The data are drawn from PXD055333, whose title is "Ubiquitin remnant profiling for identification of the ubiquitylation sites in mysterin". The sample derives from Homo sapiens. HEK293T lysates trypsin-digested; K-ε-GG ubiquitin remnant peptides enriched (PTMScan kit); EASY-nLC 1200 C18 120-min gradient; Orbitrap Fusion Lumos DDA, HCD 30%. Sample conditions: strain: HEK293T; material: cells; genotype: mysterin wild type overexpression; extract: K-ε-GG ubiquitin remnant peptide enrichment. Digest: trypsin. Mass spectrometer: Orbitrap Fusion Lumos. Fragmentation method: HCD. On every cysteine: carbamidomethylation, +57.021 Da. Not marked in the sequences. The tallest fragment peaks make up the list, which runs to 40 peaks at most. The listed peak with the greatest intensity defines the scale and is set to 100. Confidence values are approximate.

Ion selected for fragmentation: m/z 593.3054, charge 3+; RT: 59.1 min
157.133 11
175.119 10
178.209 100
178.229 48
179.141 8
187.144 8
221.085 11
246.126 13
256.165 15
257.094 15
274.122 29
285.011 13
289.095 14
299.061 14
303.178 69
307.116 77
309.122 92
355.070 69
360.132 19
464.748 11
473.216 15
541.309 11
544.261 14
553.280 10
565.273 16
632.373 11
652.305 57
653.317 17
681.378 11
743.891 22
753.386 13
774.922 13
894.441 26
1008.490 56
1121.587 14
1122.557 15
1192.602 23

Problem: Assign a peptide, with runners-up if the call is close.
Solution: LCQALAINK(gg)SFDQR, secure, 99%

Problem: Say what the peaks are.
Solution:
* 175.119 = y1
* 246.126 = a2
* 256.165 = int. ALA
* 274.122 = b2
* 303.178 = y2
* 360.132 = int. CQA
* 473.216 = b4
* 541.309 = int. AINK(gg)
* 565.273 = y4
* 652.305 = y5
* 743.891 = y12-H2O²⁺
* 753.386 = b7-NH3
* 894.441 = y6
* 1008.490 = y7
* 1192.602 = y9

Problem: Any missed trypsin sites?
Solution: No site was missed.

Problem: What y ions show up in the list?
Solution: y1, y2, y4, y5, y6, y7 and y9.

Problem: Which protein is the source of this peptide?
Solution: DNA-3-methyladenine glycosylase (MPG, P29372), residues 221 to 234.